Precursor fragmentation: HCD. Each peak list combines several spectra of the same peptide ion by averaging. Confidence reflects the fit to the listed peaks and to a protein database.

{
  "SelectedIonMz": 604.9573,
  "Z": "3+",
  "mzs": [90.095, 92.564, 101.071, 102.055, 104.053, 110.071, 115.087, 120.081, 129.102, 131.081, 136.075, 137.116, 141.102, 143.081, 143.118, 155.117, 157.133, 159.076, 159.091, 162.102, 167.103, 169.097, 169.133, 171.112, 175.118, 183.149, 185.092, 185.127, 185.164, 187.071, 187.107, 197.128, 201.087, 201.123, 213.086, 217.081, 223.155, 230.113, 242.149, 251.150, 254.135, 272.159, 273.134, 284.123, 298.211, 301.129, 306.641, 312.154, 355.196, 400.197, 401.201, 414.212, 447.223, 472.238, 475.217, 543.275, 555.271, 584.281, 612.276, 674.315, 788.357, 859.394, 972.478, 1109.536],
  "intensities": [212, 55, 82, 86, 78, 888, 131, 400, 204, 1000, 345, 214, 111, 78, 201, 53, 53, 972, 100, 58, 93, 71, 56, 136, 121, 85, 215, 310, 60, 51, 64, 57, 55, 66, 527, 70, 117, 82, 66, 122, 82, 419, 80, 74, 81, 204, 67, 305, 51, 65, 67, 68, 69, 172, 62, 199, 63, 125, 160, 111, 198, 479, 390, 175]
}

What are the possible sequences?
SAAPDVYHLANMAAESR(+10) 99%

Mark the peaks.
102.055 (E immonium) | 104.053 (M immonium) | 110.071 (H immonium) | 115.087 (internal AA-CO) | 131.081 (a2) | 136.075 (Y immonium) | 141.102 (internal AP-CO) | 143.081 (internal AA) | 159.076 (b2) | 169.097 (internal AP) | 185.092 (internal PD-CO) | 185.127 (y1) | 201.087 (internal AE) | 213.086 (internal PD) | 217.081 (internal ES) | 223.155 (internal HL-CO) | 230.113 (b3) | 251.150 (internal HL) | 272.159 (y2) | 273.134 (internal YH-CO) | 284.123 (internal APD) | 301.129 (internal YH) | 312.154 (internal PDV) | 400.197 (internal VYH) | 401.201 (y3) | 414.212 (internal YHL) | 472.238 (y4) | 475.217 (internal PDVY) | 543.275 (y5) | 555.271 (y10(2+)) | 612.276 (internal PDVYH) | 674.315 (y6) | 788.357 (y7) | 859.394 (y8) | 972.478 (y9) | 1109.536 (y10)

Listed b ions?
b2 and b3.

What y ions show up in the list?
y1, y2, y3, y4, y5, y6, y7, y8, y9 and y10.

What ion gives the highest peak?
m/z 131.081 is labelled a2, which refers to the first 2 residues (SA), charge 1+, minus CO.

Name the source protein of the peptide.
Isoaspartyl dipeptidase (iadA, P39377), residues 170 to 186.